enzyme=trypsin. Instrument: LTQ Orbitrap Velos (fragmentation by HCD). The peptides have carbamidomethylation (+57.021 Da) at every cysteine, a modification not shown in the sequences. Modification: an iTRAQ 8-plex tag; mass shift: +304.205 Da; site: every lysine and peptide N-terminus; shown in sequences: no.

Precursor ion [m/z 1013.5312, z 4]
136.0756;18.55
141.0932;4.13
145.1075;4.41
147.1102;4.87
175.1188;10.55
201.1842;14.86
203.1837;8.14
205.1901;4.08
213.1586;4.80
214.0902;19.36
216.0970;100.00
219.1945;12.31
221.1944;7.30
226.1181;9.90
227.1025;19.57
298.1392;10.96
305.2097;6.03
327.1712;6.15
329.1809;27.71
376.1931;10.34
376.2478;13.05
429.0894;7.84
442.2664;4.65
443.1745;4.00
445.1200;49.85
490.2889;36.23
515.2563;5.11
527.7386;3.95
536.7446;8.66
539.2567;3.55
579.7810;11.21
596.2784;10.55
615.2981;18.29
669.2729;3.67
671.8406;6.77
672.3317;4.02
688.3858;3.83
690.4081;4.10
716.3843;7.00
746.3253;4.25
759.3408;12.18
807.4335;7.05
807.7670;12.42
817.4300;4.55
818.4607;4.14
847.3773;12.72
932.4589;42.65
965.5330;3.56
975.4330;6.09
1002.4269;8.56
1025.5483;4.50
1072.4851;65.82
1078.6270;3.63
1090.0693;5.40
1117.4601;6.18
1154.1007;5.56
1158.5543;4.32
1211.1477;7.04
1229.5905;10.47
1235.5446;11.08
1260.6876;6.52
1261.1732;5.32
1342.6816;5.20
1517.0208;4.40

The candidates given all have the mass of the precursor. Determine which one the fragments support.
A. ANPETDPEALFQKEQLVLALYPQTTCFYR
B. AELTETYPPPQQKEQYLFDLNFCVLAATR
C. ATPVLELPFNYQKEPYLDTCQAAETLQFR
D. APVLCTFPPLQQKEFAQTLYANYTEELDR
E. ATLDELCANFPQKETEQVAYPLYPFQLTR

A = ANPETDPEALFQKEQLVLALYPQTTCFYR. The matched b and y ions number 18 for A, 3 for B, 2 for C, 2 for D and 2 for E.

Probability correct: 0.99
Peak annotations: 136.08: immonium Y; 175.12: y1; 298.14: int. PEA; 305.21: whole tag; 376.25: b1; 443.17: int. PETD; 490.29: b2; 527.74: y8-H2O++; 536.74: y8++; 669.27: int. PETDPE; 688.39: a4; 690.41: int. QKE; 716.38: b4; 746.33: y5; 817.43: b5; 818.46: int. QKEQ; 847.38: y6; 932.46: b6; 975.43: y7; 1025.55: b13++; 1072.49: y8; 1090.07: b14++; 1154.10: b15++; 1158.55: b8; 1229.59: b9; 1235.54: y9; 1342.68: b10